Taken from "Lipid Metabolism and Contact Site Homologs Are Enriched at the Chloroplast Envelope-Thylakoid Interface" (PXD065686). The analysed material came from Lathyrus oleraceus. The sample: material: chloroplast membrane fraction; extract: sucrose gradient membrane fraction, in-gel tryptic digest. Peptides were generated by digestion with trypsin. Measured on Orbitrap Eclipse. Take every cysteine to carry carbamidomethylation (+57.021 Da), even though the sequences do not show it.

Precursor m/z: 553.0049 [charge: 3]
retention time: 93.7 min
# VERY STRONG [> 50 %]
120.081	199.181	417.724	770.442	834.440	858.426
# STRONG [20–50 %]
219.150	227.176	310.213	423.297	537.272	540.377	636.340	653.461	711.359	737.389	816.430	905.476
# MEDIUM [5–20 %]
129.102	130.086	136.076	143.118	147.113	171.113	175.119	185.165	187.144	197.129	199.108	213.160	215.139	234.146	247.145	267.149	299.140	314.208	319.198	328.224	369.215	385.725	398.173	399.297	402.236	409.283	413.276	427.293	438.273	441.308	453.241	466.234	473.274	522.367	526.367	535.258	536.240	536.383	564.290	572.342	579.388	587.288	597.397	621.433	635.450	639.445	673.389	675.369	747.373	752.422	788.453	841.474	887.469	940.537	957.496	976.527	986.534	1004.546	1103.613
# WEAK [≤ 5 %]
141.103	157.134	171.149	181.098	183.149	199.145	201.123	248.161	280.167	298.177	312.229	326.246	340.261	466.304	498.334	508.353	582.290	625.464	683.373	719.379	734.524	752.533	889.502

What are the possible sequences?
#1 LILTLVVAPTVAM(+15.99)ATK (0.99)

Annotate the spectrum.
834.440 = y8, 417.724 = y8^2, 199.181 = a2, 770.442 = y8-64, 737.389 = y7, 310.213 = int ILT-18, 636.340 = y6, 537.272 = y5, 653.461 = b6, 905.476 = y9, 227.176 = b2, 816.430 = y8-18, 423.297 = b4-18, 1004.546 = y10, 427.293 = int LTLV, 215.139 = int LT, 673.389 = y7-64, 536.383 = b5-18, 635.450 = b6-18, 441.308 = b4, 187.144 = int LT-28, 841.474 = y9-64, 314.208 = int TLV, 572.342 = y6-64, 473.274 = y5-64, 171.113 = int VA, 129.102 = y1-18, 385.725 = y8-64^2, 185.165 = int LV-28, 986.534 = y10-18, 887.469 = y9-18, 466.234 = y4, 197.129 = int LT-18, 147.113 = y1, 199.108 = int PT, 328.224 = int ILT, 213.160 = int LV, 143.118 = int VA-28, 130.086 = y1-17, 402.236 = y4-64, 369.215 = int VAPT, 413.276 = int TLVV, 319.198 = y3, 453.241 = y9^2, 1103.613 = y11, 587.288 = int PTVAM(+15.99)A, 719.379 = y7-18, 280.167 = int PTV-18, 199.145 = int VV, 181.098 = int PT-18, 734.524 = b7-18, 752.533 = b7, 340.261 = b3, 625.464 = a6, 312.229 = int LVV, 248.161 = y2, 201.123 = int TV, 171.149 = int VV-28, 298.177 = int PTV

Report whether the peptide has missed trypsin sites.
No missed cleavages.

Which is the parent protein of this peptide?
EF-hand domain-containing protein (KIW84_046221, A0A9D4XQE1, Pisum sativum), residues 110 to 125.